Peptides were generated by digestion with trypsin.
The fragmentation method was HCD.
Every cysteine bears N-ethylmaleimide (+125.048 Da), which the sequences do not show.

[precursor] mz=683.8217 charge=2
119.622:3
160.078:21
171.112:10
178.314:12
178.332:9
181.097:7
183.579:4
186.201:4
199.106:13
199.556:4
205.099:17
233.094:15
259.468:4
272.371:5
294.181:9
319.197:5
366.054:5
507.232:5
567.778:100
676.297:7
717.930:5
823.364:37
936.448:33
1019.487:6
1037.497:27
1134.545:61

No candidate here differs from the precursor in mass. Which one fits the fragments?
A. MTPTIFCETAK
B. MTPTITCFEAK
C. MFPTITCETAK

A = MTPTIFCETAK. b and y ions matched: 8 for A, 6 for B and 2 for C.

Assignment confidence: very strong
Assignments:
y3: 319.197
y5: 676.297
y6: 823.364
y7: 936.448
y8: 1037.497
y9: 1134.545
y9^2: 567.778
b2: 233.094
y8-H2O: 1019.487
a2: 205.099
TP-CO internal: 171.112
TP-H2O internal: 181.097
TP internal: 199.106